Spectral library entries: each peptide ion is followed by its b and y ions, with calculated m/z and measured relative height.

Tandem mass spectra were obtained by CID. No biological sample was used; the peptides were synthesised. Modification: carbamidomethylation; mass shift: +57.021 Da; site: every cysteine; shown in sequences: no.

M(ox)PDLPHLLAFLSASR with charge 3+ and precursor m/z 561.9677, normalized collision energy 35
<peaks>
420.220 | 100.00 [y4]
751.410 | 83.01 [y7]
680.373 | 79.00 [y6]
502.765 | 77.98 [b9^2]
410.705 | 58.01 [b7^2]
533.304 | 56.98 [y5]
467.247 | 49.00 [b8^2]
864.494 | 46.00 [y8]
354.163 | 42.99 [b6^2]
768.930 | 38.99 [y14^2]
576.299 | 30.00 [b10^2]
720.404 | 29.00 [y13^2]
707.318 | 26.00 [b6]
333.188 | 22.00 [y3]
632.842 | 21.00 [b11^2]
606.348 | 20.00 [y11^2]
676.358 | 17.00 [b12^2]
662.890 | 9.00 [y12^2]
977.578 | 9.00 [y9]
340.690 | 8.00 [y6^2]
473.206 | 8.00 [b4]
489.293 | 8.00 [y9^2]
262.151 | 6.00 [y2]
711.876 | 6.00 [b13^2]
1004.523 | 6.00 [b9]
245.095 | 5.00 [b2]
820.402 | 5.00 [b7]
570.259 | 4.00 [b5]
1151.592 | 4.00 [b10]
267.156 | 3.00 [y5^2]
360.122 | 3.00 [b3]
755.392 | 3.00 [b14^2]
175.119 | 2.00 [y1]
933.486 | 2.00 [b8]
</peaks>

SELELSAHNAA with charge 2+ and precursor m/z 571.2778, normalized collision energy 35
<peaks>
526.754 | 100.00 [b10^2]
683.347 | 11.00 [y7]
483.231 | 9.00 [y5]
459.209 | 8.00 [b4]
812.390 | 8.00 [y8]
925.474 | 8.00 [y9]
217.082 | 7.00 [b2]
412.194 | 7.00 [y4]
463.241 | 6.00 [y9^2]
491.235 | 6.00 [b9^2]
330.166 | 5.00 [b3]
659.325 | 5.00 [b6]
867.421 | 5.00 [b8]
981.464 | 4.00 [b9]
275.135 | 2.00 [y3]
527.762 | 2.00 [y10^2]
730.362 | 2.00 [b7]
</peaks>

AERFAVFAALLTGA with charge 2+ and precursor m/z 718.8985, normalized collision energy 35
<peaks>
674.362 | 100.00 [b6]
645.864 | 31.01 [b12^2]
595.340 | 25.00 [b11^2]
538.798 | 20.00 [b10^2]
1076.589 | 14.00 [b10]
1189.673 | 13.00 [b11]
683.380 | 11.00 [y13^2]
618.859 | 8.00 [y12^2]
963.505 | 8.00 [b9]
616.366 | 6.00 [y7]
892.468 | 6.00 [b8]
361.208 | 5.00 [y4]
545.329 | 5.00 [y6]
763.435 | 5.00 [y8]
248.124 | 4.00 [y3]
474.292 | 4.00 [y5]
482.256 | 4.00 [b9^2]
575.294 | 4.00 [b5]
821.430 | 4.00 [b7]
862.503 | 3.00 [y9]
357.188 | 2.00 [b3]
504.257 | 2.00 [b4]
933.540 | 2.00 [y10]
1080.609 | 1.00 [y11]
</peaks>

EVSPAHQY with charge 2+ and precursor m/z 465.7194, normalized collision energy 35
<peaks>
308.148 | 100.00 [y5^2]
351.664 | 77.00 [y6^2]
615.289 | 64.01 [y5]
702.321 | 33.01 [y6]
447.199 | 27.00 [y3]
229.118 | 9.00 [b2]
182.081 | 8.00 [y1]
518.236 | 7.00 [y4]
375.182 | 6.00 [b7^2]
749.358 | 5.00 [b7]
310.140 | 3.00 [y2]
316.150 | 3.00 [b3]
311.153 | 1.00 [b6^2]
</peaks>

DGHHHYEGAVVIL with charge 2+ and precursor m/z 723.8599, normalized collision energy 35
<peaks>
601.771 | 100.00 [b11^2]
658.313 | 36.01 [b12^2]
552.236 | 33.01 [b10^2]
502.702 | 10.00 [b9^2]
1103.465 | 7.00 [b10]
1202.534 | 6.00 [b11]
666.346 | 5.00 [y12^2]
876.338 | 3.00 [b7]
1004.397 | 3.00 [b9]
245.186 | 2.00 [y2]
571.381 | 1.00 [y6]
584.232 | 1.00 [b5]
637.836 | 1.00 [y11^2]
700.424 | 1.00 [y7]
</peaks>

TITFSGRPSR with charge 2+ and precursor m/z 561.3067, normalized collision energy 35
<peaks>
454.241 | 100.00 [y8^2]
860.462 | 90.62 [b8]
262.151 | 84.38 [y2]
359.204 | 65.62 [y3]
763.410 | 59.38 [b7]
907.474 | 40.62 [y8]
947.495 | 40.62 [b9]
215.139 | 28.12 [b2]
510.783 | 25.00 [y9^2]
659.358 | 21.88 [y6]
175.119 | 18.75 [y1]
403.717 | 18.75 [y7^2]
806.427 | 18.75 [y7]
316.187 | 15.62 [b3]
330.183 | 9.38 [y6^2]
572.326 | 9.38 [y5]
286.667 | 6.25 [y5^2]
515.305 | 6.25 [y4]
</peaks>

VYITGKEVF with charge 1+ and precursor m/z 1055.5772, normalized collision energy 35
<peaks>
890.498 | 100.00 [b8]
791.430 | 45.00 [b7]
662.387 | 14.00 [b6]
680.361 | 10.00 [y6]
534.292 | 6.00 [b5]
579.314 | 6.00 [y5]
793.445 | 6.00 [y7]
477.271 | 4.00 [b4]
522.292 | 3.00 [y4]
</peaks>

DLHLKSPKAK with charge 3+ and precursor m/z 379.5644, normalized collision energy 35
<peaks>
454.787 | 100.00 [y8^2]
443.298 | 28.86 [y4]
265.668 | 25.78 [y5^2]
329.716 | 24.74 [y6^2]
366.177 | 20.62 [b3]
530.330 | 18.55 [y5]
347.698 | 16.49 [b6^2]
607.356 | 13.40 [b5]
479.261 | 12.37 [b4]
495.790 | 12.37 [b9^2]
229.118 | 10.31 [b2]
304.182 | 10.31 [b5^2]
511.329 | 8.25 [y9^2]
222.152 | 7.21 [y4^2]
346.245 | 7.21 [y3]
386.258 | 7.21 [y7^2]
460.272 | 5.15 [b8^2]
218.150 | 3.09 [y2]
658.425 | 3.09 [y6]
109.579 | 2.06 [y2^2]
183.592 | 2.06 [b3^2]
147.113 | 1.03 [y1]
</peaks>

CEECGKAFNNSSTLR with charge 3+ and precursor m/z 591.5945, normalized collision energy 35
<peaks>
742.352 | 100.00 [y13^2]
677.358 | 58.69 [y6]
563.315 | 38.04 [y5]
476.283 | 28.27 [y4]
791.401 | 20.65 [y7]
290.081 | 18.48 [b2]
419.123 | 15.22 [b3]
569.304 | 10.87 [y10^2]
743.290 | 8.70 [b13^2]
806.873 | 8.70 [y14^2]
649.250 | 7.61 [b11^2]
389.251 | 6.52 [y3]
469.738 | 6.52 [y8^2]
835.307 | 6.52 [b7]
938.469 | 6.52 [y8]
505.257 | 5.44 [y9^2]
548.713 | 5.44 [b9^2]
764.270 | 5.44 [b6]
491.691 | 4.35 [b8^2]
597.815 | 4.35 [y11^2]
1009.506 | 4.35 [y9]
396.204 | 3.26 [y7^2]
418.157 | 3.26 [b7^2]
982.376 | 3.26 [b8]
288.203 | 2.17 [y2]
382.639 | 2.17 [b6^2]
799.832 | 2.17 [b14^2]
636.175 | 1.09 [b5]
692.766 | 1.09 [b12^2]
</peaks>

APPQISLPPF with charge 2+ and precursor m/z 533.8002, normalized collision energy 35
<peaks>
360.192 | 100.00 [y3]
707.409 | 93.99 [b7]
507.293 | 24.00 [b5]
560.308 | 21.00 [y5]
473.276 | 13.00 [y4]
594.325 | 13.00 [b6]
263.139 | 8.00 [y2]
804.461 | 8.00 [b8]
394.208 | 6.00 [b4]
901.514 | 6.00 [b9]
673.392 | 5.00 [y6]
166.086 | 4.00 [y1]
</peaks>

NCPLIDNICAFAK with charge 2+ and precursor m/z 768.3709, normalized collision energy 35
<peaks>
1261.661 | 100.00 [y11]
631.334 | 64.99 [y11^2]
938.440 | 37.99 [y8]
275.081 | 21.00 [b2]
1051.524 | 16.00 [y9]
711.349 | 13.00 [y12^2]
598.302 | 12.00 [b5]
596.286 | 9.00 [y5]
823.413 | 8.00 [y7]
436.255 | 4.00 [y4]
485.218 | 4.00 [b4]
713.329 | 4.00 [b6]
940.456 | 4.00 [b8]
365.218 | 3.00 [y3]
709.370 | 3.00 [y6]
1164.608 | 3.00 [y10]
1318.592 | 3.00 [b11]
372.134 | 2.00 [b3]
1100.486 | 2.00 [b9]
1171.523 | 2.00 [b10]
1389.629 | 2.00 [b12]
</peaks>